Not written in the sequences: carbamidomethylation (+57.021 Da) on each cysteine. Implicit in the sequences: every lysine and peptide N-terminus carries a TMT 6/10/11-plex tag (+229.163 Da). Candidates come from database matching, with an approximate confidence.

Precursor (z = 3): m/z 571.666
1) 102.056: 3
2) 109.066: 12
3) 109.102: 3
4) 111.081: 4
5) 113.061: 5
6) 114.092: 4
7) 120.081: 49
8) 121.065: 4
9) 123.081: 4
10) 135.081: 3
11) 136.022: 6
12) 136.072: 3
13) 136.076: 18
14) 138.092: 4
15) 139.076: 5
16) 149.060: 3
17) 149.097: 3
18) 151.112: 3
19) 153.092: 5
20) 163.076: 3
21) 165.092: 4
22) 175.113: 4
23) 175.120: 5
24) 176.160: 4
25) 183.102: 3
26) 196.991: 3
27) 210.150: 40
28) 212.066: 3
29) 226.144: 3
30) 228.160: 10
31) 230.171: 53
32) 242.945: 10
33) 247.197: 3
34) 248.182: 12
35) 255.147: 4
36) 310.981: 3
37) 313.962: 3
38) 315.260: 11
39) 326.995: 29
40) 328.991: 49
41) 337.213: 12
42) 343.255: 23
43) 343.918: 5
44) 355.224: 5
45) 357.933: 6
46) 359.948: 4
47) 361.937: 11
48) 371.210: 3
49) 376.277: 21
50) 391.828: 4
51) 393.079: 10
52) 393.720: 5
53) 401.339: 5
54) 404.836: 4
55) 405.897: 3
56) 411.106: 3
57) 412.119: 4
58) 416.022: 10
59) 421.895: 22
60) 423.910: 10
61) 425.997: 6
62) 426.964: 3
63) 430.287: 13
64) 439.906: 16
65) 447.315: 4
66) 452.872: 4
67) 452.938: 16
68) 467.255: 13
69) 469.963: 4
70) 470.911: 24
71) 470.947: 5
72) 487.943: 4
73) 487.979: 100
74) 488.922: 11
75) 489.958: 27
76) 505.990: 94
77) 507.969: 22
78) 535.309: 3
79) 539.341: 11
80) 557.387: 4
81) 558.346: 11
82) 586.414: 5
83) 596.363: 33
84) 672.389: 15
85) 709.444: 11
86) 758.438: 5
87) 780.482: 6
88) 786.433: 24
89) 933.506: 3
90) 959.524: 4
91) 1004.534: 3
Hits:
* LSQNNFALGYK, near certain
Elemental formula: C73[13C]8H127N17[15N]2O21
Monoisotopic mass: 1711.9663 Da
Matched intensity: 29%
Bonds covered: 10 of 10
Measured neutral mass: 1711.976 Da
Fragment annotation:
376.277	y1
539.341	y2
596.363	y3
709.444	y4
355.224	y4²⁺
780.482	y5
343.255	b1
430.287	b2
558.346	b3
672.389	b4
786.433	b5
933.506	b6
1004.534	b7
315.260	a1
758.438	a5
120.081	immonium F
136.076	immonium Y
230.171	tag ion

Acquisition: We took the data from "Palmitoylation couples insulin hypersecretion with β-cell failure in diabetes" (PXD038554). Species: Mus musculus. Conditions of this sample: material: pancreatic islets; extract: acyl-RAC palmitoylated protein enrichment. Peptides were produced with trypsin as the protease. The instrument used was Q Exactive HF.